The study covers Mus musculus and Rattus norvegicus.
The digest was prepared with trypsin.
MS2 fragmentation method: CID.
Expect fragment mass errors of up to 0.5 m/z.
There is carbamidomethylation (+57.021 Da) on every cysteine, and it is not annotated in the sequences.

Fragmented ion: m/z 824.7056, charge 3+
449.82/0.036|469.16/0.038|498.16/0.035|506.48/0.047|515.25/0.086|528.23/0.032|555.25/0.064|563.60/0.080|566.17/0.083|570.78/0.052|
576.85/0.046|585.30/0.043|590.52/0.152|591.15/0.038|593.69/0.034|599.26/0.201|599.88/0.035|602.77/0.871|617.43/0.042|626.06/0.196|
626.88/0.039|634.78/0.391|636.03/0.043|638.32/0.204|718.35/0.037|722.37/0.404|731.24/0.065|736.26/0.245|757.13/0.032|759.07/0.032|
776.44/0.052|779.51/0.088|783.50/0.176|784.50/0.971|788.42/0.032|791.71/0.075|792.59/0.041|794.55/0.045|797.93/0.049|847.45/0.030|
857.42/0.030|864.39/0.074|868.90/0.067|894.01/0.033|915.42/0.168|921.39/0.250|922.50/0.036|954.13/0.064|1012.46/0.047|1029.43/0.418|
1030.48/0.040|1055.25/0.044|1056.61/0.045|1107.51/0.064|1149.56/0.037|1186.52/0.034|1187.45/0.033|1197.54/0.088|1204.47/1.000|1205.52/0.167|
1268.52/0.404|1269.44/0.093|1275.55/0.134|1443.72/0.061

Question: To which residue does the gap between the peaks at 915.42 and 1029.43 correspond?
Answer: The distance between the peaks is 114.01, which fits the residue mass of asparagine (N), 114.04.

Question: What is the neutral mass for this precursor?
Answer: The m/z less the proton mass (1.00728), all multiplied by 3, is 2471.095 Da.

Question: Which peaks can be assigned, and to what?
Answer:
  515.25 b10^2
  563.60 b11^2
  566.17 y4
  590.52 b12-H2O^2
  599.26 b12^2
  602.77 y10^2
  626.06 b13-H2O^2
  634.78 b13^2
  638.32 y11^2
  718.35 y6-H2O
  722.37 y13^2
  731.24 b7
  736.26 y6
  776.44 b15^2
  779.51 y14^2
  864.39 y7
  868.90 b17^2
  915.42 b9
  921.39 y8
  922.50 y8 isotope
  954.13 b19^2
  1012.46 b10-NH3
  1029.43 b10
  1030.48 b10 isotope
  1107.51 y9
  1186.52 y10-H2O
  1197.54 b12
  1204.47 y10
  1205.52 y10 isotope
  1268.52 b13
  1269.44 b13 isotope
  1275.55 y11
  1443.72 y13

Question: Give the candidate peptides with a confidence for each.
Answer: RGNAGDCLANPAAPWGQGIDM(+15.99)ER
Estimated confidence: firm, 99%

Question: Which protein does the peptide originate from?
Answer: Glutamate receptor 4 (Gria4, Q9Z2W8, Mus musculus), residues 325 to 347; it is shared, with other genes numbering 2.

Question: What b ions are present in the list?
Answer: b7, b9, b10, b11, b12, b13, b15, b17 and b19.